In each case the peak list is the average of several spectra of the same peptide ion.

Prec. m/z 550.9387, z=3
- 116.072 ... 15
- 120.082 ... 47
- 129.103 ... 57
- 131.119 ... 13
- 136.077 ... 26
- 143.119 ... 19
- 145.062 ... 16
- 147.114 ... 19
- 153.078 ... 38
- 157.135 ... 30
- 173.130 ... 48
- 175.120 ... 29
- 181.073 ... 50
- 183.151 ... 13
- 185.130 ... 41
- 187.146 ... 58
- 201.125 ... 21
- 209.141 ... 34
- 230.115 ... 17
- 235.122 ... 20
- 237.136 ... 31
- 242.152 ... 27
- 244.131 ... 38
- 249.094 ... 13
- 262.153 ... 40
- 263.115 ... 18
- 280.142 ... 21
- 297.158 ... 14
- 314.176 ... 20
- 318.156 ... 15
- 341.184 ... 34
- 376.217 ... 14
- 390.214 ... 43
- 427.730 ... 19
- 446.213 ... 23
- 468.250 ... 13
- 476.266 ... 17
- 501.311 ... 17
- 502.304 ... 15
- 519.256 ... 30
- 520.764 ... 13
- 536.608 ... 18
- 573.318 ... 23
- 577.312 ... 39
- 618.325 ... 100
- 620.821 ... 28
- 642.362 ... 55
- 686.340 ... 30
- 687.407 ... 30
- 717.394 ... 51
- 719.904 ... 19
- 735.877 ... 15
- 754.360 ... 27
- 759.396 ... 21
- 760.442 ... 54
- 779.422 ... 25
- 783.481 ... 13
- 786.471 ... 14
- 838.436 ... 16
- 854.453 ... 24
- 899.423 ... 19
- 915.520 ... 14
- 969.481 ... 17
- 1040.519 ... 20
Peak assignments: y1 175.120 | y2 262.153 | y4 519.256 | y5 618.325 | y6 717.394 | y7 854.453 | y7(2+) 427.730 | y8 969.481 | y9 1040.519 | y9(2+) 520.764 | y11(2+) 620.821 | y12(2+) 686.340 | y13(2+) 735.877 | b1 181.073 | b2 280.142 | a1 153.078 | int(VMS) 318.156
ID: (carb)-HVMSIADHVVQESR
Certainty: almost certain
Monoisotopic mass: 1649.7944 Da
Explained intensity: 31%
Residues the ladder does not order: S4-I5, Q11-E12

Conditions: Sample species: Escherichia coli. Note that fragmentation was by HCD.